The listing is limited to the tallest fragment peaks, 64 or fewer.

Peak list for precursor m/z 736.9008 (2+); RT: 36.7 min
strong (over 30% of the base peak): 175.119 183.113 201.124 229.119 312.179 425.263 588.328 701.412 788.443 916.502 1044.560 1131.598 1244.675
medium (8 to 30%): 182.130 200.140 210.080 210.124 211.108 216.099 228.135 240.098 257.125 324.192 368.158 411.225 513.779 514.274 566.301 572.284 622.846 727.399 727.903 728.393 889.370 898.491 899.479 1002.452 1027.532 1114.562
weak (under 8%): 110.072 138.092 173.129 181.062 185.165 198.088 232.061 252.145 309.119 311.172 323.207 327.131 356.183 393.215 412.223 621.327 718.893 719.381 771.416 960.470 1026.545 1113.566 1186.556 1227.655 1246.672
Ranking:
1. Q[+0.9840]VLSQQSLYLHR	95%
2. QVLSQQSLYLHR as its M+1 isotope	5%
Either deamidation, or the instrument picked a heavier isotope.
Chemical formula: C65H105N19O20
Monoisotopic mass: 1471.7783 Da
Precursor mass error: +5.9 ppm
Intensity explained: 73%
Backbone bonds with an ion: 10 of 11
Ions assigned, assuming the first: 110.072 imm H, 175.119 y1, 198.088 internal SQ-18, 201.124 a2, 211.108 b2-18, 216.099 internal SQ, 229.119 b2, 257.125 internal QQ, 312.179 y2, 324.192 b3-18, 411.225 b4-18, 425.263 y3, 513.779 y8-18^2+, 514.274 y8-17^2+, 566.301 y9^2+, 588.328 y4, 622.846 y10^2+, 701.412 y5, 771.416 y6-17, 788.443 y6, 898.491 y7-18, 899.479 y7-17, 916.502 y7, 1026.545 y8-18, 1027.532 y8-17, 1044.560 y8, 1114.562 y9-17, 1131.598 y9, 1227.655 y10-17, 1244.675 y10

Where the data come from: The sample was obtained from Homo sapiens. Proteolysis was carried out with trypsin. Tandem mass spectra were obtained by HCD.